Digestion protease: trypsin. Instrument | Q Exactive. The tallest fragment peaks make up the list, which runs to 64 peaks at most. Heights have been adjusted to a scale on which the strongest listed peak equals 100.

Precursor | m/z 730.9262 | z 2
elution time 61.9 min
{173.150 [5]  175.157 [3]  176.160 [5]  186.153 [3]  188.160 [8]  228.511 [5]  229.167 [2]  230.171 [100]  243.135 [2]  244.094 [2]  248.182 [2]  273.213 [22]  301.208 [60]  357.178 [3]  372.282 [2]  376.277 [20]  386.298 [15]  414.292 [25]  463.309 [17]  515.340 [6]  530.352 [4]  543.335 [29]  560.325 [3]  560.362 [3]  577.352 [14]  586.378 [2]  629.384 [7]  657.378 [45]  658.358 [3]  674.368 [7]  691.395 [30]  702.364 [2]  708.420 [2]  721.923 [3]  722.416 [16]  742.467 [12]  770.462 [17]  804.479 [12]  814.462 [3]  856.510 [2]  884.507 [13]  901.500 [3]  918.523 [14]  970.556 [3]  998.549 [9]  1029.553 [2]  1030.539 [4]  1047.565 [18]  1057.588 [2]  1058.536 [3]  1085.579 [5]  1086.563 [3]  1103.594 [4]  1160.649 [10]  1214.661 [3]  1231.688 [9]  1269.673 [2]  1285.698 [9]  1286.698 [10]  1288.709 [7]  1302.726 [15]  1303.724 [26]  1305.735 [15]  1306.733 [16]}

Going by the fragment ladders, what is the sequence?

Converting the precursor at m/z 730.9262 (2+) to neutral mass gives 1459.838 Da.

Take water plus a proton (19.018) as the start and read the y series from the C-terminus:
y1 376.277: +357.259 = K(+229.16)
y2 463.309: +87.032 = S
y3 577.352: +114.043 = N
y4 691.395: +114.043 = N
y5 804.479: +113.084 = L/I
y6 918.523: +114.044 = N
y7 1047.565: +129.042 = E
y8 1160.649: +113.084 = L/I
Step from the final y ion to the whole peptide (MH+): 300.20 = A with the terminal +229.16

Reading the b ions from the N-terminus, with a proton (1.007) as the start:
b1 301.208: +300.201 = A with the terminal +229.16
b2 414.292: +113.084 = L/I
b3 543.335: +129.043 = E
b4 657.378: +114.043 = N
b5 770.462: +113.084 = L/I
b6 884.507: +114.045 = N
b7 998.549: +114.042 = N
b8 1085.579: +87.030 = S
Delta (MH+ - H2O - last b): 357.26 = K(+229.16)

It matches (tmt)-AIENINNSK(tmt), which is 1459.840 Da by calculation. Note that the steps do not separate L from I.

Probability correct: 99%
Ions assigned: {"230.171": "whole tag", "301.208": "b1", "657.378": "b4", "691.395": "y4", "543.335": "b3", "414.292": "b2", "273.213": "a1", "376.277": "y1", "1047.565": "y7", "770.462": "b5", "463.309": "y2", "722.416": "p-NH3++", "386.298": "a2", "918.523": "y6", "577.352": "y3", "884.507": "b6", "804.479": "y5", "742.467": "a5", "1160.649": "y8", "998.549": "b7", "674.368": "y4-NH3", "629.384": "a4", "515.340": "a3", "1085.579": "b8", "1030.539": "y7-NH3", "357.178": "int(IEN)", "970.556": "a7", "560.325": "y3-NH3", "901.500": "y6-NH3", "721.923": "p-H2O++", "244.094": "int(EN)", "1029.553": "y7-H2O", "243.135": "int(IE)", "856.510": "a6", "1057.588": "a8"}